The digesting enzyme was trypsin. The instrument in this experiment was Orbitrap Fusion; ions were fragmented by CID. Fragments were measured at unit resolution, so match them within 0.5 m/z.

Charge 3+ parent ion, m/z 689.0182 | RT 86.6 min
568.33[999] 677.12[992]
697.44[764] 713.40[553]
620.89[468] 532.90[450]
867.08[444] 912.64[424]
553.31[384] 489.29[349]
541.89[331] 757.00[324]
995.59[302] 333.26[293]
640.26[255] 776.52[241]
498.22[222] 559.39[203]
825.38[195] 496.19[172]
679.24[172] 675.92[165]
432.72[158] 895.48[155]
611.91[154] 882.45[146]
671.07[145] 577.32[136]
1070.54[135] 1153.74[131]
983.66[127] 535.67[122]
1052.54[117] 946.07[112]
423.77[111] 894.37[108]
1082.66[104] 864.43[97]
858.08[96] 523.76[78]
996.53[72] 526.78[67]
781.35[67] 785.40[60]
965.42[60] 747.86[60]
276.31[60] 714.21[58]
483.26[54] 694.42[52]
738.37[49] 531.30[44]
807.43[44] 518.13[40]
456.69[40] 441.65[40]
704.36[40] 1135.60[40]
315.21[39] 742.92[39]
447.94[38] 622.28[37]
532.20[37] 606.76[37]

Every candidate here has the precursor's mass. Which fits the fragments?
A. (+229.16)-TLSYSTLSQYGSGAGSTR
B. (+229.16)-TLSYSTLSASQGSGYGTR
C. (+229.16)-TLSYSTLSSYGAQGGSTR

B

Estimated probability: 99%
Labelled peaks:
- 276.31: y2
- 333.26: y3
- 496.19: y4
- 553.31: y5
- 640.26: y6
- 697.44: y7
- 825.38: y8
- 912.64: y9
- 456.69: y9++
- 983.66: y10
- 1070.54: y11
- 535.67: y11++
- 531.30: b3
- 694.42: b4
- 781.35: b5
- 882.45: b6
- 995.59: b7
- 1082.66: b8
- 1153.74: b9
- 577.32: b9++
- 620.89: b10++
- 713.40: b12++
- 757.00: b13++
- 785.40: b14++
- 867.08: b15++
- 946.07: b17++
- 315.21: y3-H2O
- 622.28: y6-H2O
- 807.43: y8-H2O
- 965.42: y10-H2O
- 483.26: y10-H2O++
- 1052.54: y11-H2O
- 526.78: y11-H2O++
- 864.43: b6-H2O
- 1135.60: b9-H2O
- 568.33: b9-H2O++
- 611.91: b10-H2O++
- 675.92: b11-H2O++
- 704.36: b12-H2O++
- 776.52: b14-H2O++
- 858.08: b15-H2O++
- 895.48: b16++ or y9-NH3
- 996.53: b7 isotope